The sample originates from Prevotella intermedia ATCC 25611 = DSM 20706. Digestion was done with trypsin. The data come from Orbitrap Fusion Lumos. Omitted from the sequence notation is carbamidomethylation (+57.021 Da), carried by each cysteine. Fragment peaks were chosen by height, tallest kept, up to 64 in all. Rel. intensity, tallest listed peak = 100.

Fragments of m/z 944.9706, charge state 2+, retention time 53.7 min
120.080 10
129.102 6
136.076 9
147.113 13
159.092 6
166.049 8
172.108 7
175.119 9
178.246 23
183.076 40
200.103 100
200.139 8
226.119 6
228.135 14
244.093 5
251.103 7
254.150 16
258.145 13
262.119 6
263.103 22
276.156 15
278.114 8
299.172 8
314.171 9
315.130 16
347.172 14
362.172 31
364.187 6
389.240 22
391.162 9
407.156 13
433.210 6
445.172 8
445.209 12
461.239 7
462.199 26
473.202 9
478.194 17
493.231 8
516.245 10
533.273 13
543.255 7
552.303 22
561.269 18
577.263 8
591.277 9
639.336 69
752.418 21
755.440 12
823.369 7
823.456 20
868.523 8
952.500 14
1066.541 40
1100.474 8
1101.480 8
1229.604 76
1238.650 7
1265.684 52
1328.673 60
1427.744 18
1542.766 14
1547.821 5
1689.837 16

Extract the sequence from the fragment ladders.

With a charge of 2+, the precursor at m/z 944.9706 amounts to 1887.927 Da as a neutral molecule.

y series, C-terminal end first, starting from the mass of water plus a proton (19.018):
y1 147.113: +128.095 = K
y2 276.156: +129.043 = E
y3 389.240: +113.084 = L/I
y4 552.303: +163.063 = Y
y5 639.336: +87.033 = S
y6 752.418: +113.082 = L/I
y7 823.456: +71.038 = A
y8 952.500: +129.044 = E
y9 1066.541: +114.041 = N
y10 1229.604: +163.063 = Y
y11 1328.673: +99.069 = V
y12 1427.744: +99.071 = V
y13 1542.766: +115.022 = maybe D
y14 1689.837: +147.071 = F
Whole peptide (MH+) minus the last y ion: 199.10 = a gap consistent with A + Q

b series (read from the N-terminus; start 1.007, a proton):
b2 200.103: +199.096 = a gap consistent with A + Q
b3 347.172: +147.069 = F
b4 462.199: +115.027 = maybe D
b5 561.269: +99.070 = V

Partial sequence: [199.096 Da]F[115.027 Da]VVYNEALSYLEK. Leu and Ile weigh the same, so both are written L.

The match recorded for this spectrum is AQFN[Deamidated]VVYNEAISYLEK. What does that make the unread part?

- AQ: calculated 199.096, observed 199.096
- N[Deamidated]: calculated 115.027, observed 115.027
Peptide mass: 1887.925 Da (calculated).

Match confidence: 0.99
Ions assigned:
imm. F: 120.080
y1-H2O: 129.102
imm. Y: 136.076
y1: 147.113
a2: 172.108
b2-NH3: 183.076
b2: 200.103
int NE: 244.093
int SY: 251.103
y2-H2O: 258.145
int FN[Deamidated]: 263.103
y2: 276.156
int YN: 278.114
int N[Deamidated]VV: 314.171
int NEA: 315.130
b3: 347.172
int FN[Deamidated]V: 362.172
int ISY: 364.187
y3: 389.240
int QFN[Deamidated]: 391.162
int YNE: 407.156
b4-NH3: 445.172
int FN[Deamidated]VV: 461.239
b4: 462.199
int YNEA: 478.194
int SYLE: 493.231
a5: 533.273
b5-H2O: 543.255
y4: 552.303
b5: 561.269
y5: 639.336
y6: 752.418
y7: 823.456
y8: 952.500
y9: 1066.541
y10: 1229.604
y11: 1328.673
y12: 1427.744
y13: 1542.766
y14: 1689.837